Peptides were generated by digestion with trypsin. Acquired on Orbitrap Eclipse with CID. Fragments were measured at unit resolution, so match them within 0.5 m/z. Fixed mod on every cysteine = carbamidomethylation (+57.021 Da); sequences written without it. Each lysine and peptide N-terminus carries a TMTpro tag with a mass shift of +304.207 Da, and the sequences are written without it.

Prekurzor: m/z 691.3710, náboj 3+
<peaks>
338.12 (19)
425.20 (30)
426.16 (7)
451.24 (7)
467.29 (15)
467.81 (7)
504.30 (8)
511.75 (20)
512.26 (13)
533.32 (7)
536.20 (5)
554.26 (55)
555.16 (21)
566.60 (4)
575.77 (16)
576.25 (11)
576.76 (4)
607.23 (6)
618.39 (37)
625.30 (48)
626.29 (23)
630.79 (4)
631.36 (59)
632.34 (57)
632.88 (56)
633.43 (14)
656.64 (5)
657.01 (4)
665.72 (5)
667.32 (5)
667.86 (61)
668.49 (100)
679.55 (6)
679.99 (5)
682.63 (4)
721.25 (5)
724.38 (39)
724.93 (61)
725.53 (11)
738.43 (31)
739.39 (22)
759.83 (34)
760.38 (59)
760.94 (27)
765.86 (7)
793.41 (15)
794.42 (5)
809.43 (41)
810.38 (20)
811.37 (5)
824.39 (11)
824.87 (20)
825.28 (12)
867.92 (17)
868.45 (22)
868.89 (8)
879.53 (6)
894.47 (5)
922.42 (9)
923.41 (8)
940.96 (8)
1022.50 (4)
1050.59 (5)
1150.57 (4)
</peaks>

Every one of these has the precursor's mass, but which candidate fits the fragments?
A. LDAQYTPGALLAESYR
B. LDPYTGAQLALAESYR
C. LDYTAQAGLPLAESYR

It's B: LDPYTGAQLALAESYR. How many b and y ions match? 9 for A, 14 for B and 7 for C.

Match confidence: 0.99
Ions assigned: 667.86 b10++ | 760.38 b12++ | 554.26 y4+ | 625.30 y5+ | 809.43 y7+ | 724.38 b11++ | 738.43 y6+ | 425.20 y3+ | 626.29 y5+ isotope | 868.45 b14++ | 555.16 y4+ isotope | 810.38 y7+ isotope | 511.75 b7++ | 824.87 b13++ | 338.12 y2+ | 575.77 b8++ | 793.41 b4+ | 922.42 y8+ | 940.96 b15-H2O++ or b15-NH3++ | 533.32 b2+ | 426.16 y3+ isotope | 607.23 y5-H2O+ | 1050.59 y9+ | 794.42 b4+ isotope | 536.20 y4-H2O+ | 894.47 b5+ | 1022.50 b7+ | 1150.57 b8+